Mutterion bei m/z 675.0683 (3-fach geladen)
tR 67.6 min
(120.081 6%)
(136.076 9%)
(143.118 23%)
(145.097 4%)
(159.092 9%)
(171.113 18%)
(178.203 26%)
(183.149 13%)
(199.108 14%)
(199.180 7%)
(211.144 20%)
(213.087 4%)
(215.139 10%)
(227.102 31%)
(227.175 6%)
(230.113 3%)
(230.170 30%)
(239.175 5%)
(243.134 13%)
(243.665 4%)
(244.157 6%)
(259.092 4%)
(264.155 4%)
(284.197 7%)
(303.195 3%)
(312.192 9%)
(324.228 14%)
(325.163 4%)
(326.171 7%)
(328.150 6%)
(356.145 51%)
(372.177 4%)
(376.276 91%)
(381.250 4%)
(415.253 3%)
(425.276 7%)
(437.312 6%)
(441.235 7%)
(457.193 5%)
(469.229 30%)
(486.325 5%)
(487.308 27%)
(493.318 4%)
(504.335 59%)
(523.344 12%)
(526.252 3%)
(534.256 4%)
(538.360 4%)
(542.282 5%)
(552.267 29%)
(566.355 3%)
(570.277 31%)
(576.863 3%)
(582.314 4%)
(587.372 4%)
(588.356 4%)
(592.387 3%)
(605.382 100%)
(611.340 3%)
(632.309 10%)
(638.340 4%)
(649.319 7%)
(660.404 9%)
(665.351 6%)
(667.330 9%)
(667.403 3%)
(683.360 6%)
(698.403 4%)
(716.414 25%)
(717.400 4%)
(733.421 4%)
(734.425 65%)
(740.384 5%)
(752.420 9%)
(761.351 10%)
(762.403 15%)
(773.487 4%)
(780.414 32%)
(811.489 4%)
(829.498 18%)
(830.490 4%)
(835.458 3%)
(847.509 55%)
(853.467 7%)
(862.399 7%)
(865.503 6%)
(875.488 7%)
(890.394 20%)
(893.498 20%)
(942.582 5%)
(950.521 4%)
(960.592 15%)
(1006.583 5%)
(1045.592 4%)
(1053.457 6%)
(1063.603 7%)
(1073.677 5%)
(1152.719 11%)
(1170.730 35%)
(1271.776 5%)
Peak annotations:
- y1, 376.28
- y2, 504.34
- y3, 605.38
- y3++, 303.20
- y4, 734.43
- y5, 847.51
- y6, 960.59
- y7, 1073.68
- y8, 1170.73
- y9, 1271.78
- b2, 171.11
- b3, 284.20
- b4, 381.25
- b7, 752.42
- b8, 853.47
- b9, 950.52
- b10, 1063.60
- y2-H2O, 486.33
- y2-NH3, 487.31
- y2-NH3++, 244.16
- y3-H2O, 587.37
- y3-NH3, 588.36
- y4-H2O, 716.41
- y4-NH3, 717.40
- y5-H2O, 829.50
- y5-NH3, 830.49
- y5-H2O++, 415.25
- y6-H2O, 942.58
- y8-H2O, 1152.72
- y8-H2O++, 576.86
- b8-H2O, 835.46
- b10-H2O, 1045.59
- a2, 143.12
- int(LP-CO), 183.15
- int(TP), 199.11
- int(LL-CO), 199.18
- int(LP), 211.14
- int(LT), 215.14
- int(PE), 227.10
- int(LL), 227.18
- int(TQ), 230.11
- int(EL), 243.13
- int(EE), 259.09
- int(LTP), 312.19
- int(LLP), 324.23
- int(PEE), 356.15
- int(EEL), 372.18
- int(LTPL), 425.28
- int(PLIL), 437.31
- int(ELTP), 441.24
- int(LPEE), 469.23
- int(PLILE), 566.36
- int(PEELT), 570.28
- int(PEELTP), 667.33
- int(PLILET), 667.40
- intact tag, 230.17
Top hit: GLLPEELTPLILETQK[+229.1629]
Confidence: secure, 99%
PTMs: a TMT 6/10/11-plex tag on K16
Chemical formula: C90[13C]4H160N19[15N]O28
Error: +0.8 ppm
Explained intensity: 73%
Cleavages seen: 12 of 15
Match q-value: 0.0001
Protein match: Electron transfer flavoprotein subunit alpha, mitochondrial (Etfa, Q99LC5)
Residues: 86-101
Precursor neutral mass: 2022.183 Da

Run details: The analysed material came from Mus musculus. The sample: run type: fraction series; material: liver; genotype: Hlcs floxed; time: 24 h fasted; tmt mix: eGFP-injected control and iCre-injected Hlcs liver knockout; fraction: 2. The digesting enzyme was trypsin. The mass spectrometer used was Orbitrap Fusion Lumos, with HCD as the fragmentation method.